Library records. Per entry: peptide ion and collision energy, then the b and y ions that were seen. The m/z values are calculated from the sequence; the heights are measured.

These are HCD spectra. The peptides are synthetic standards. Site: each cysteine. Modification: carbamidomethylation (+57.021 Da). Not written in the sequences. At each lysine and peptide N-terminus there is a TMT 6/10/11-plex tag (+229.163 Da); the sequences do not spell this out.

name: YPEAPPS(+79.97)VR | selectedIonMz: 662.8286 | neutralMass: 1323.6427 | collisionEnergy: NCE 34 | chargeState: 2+
175.119=40.0 y(1)
274.187=21.0 y(2)
393.234=100.0 b(1)
490.286=2.0 b(2)
619.329=41.0 b(3)
635.291=3.0 y(5)
690.366=62.0 b(4)
787.419=4.0 b(5)

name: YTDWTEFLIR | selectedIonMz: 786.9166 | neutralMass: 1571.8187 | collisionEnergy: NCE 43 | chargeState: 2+
175.119=100.0 y(1)
288.203=15.0 y(2)
393.234=29.0 b(1)
401.287=10.0 y(3)
494.281=12.0 b(2)
548.355=38.0 y(4)
609.308=100.0 b(3)
677.398=8.0 y(5)
778.446=9.0 y(6)
795.387=26.0 b(4)
896.435=25.0 b(5)
964.525=59.0 y(7)
1025.478=49.0 b(6)
1079.552=9.0 y(8)
1172.546=18.0 b(7)
1180.600=13.0 y(9)

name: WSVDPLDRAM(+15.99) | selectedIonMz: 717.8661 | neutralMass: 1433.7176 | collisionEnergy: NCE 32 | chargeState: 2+
393.191=3.0 y(3)
416.250=4.0 b(1)
503.282=2.0 b(2)
599.825=3.0 b(8)++
602.350=2.0 b(3)
717.377=50.0 b(4)
718.355=100.0 y(6)
927.514=1.0 b(6)
1019.483=3.0 y(9)
1042.541=4.0 b(7)

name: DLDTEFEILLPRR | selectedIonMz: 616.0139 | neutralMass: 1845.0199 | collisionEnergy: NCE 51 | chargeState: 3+
175.119=96.0 y(1)
214.640=5.0 y(3)++
271.182=5.0 y(4)++
331.220=2.0 y(2)
345.197=61.0 b(1)
384.266=4.0 y(6)++
428.273=12.0 y(3)
458.281=28.0 b(2)
541.357=4.0 y(4)
573.308=100.0 b(3)
654.441=4.0 y(5)
674.356=28.0 b(4)
767.525=1.0 y(6)
803.398=36.0 b(5)
950.467=8.0 b(6)
1079.509=4.0 b(7)

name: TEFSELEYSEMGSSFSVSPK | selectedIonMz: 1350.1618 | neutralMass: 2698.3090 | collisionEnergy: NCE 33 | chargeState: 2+
331.218=8.0 b(1)
376.276=17.0 y(1)
460.260=18.0 b(2)
473.328=100.0 y(2)
560.361=55.0 y(3)
607.329=15.0 b(3)
659.429=11.0 y(4)
694.361=12.0 b(4)
746.461=15.0 y(5)
823.404=30.0 b(5)
893.529=7.0 y(6)
936.488=24.0 b(6)
980.561=8.0 y(7)
1065.530=37.0 b(7)
1067.593=6.0 y(8)
1124.615=17.0 y(9)
1228.594=20.0 b(8)
1255.655=6.0 y(10)
1315.625=10.0 b(9)
1384.698=7.0 y(11)
1444.668=13.0 b(10)
1471.730=12.0 y(12)
1575.709=6.0 b(11)
1634.793=7.0 y(13)

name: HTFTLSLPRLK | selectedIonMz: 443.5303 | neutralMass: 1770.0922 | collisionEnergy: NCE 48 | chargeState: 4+
184.118=40.0 b(1)++
234.642=14.0 b(2)++
308.176=1.0 b(3)++
323.234=2.0 y(3)++
367.229=100.0 b(1)
371.760=18.0 y(4)++
376.276=27.0 y(1)
386.259=2.0 y(8)+++
428.303=5.0 y(5)++
468.277=30.0 b(2)
471.819=20.0 y(6)++
489.360=24.0 y(2)
528.361=11.0 y(7)++
578.884=7.0 y(8)++
615.345=4.0 b(3)
716.393=1.0 b(4)
742.514=3.0 y(4)
942.630=1.0 y(6)

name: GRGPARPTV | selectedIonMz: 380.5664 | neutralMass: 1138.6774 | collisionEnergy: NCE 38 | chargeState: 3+
118.086=34.4 y(1)
219.134=25.0 y(2)
222.150=100.0 b(2)++
250.661=40.6 b(3)++
272.166=6.2 y(5)++
287.192=40.6 b(1)
299.187=6.2 b(4)++
316.187=37.5 y(3)
334.706=75.0 b(5)++
349.203=3.1 y(7)++
412.756=12.5 b(6)++
461.283=6.2 b(7)++
472.288=21.9 y(4)
543.325=71.9 y(5)
597.367=6.2 b(4)
640.378=40.6 y(6)
668.404=18.8 b(5)
697.399=46.9 y(7)

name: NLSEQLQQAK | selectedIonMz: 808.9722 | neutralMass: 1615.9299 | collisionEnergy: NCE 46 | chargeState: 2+
344.213=100.0 b(1)
376.276=22.0 y(1)
447.313=18.0 y(2)
457.297=34.0 b(2)
544.329=29.0 b(3)
575.371=8.0 y(3)
673.372=33.0 b(4)
703.430=6.0 y(4)
801.430=25.0 b(5)
816.514=3.0 y(5)
914.514=5.0 b(6)
1042.573=3.0 b(7)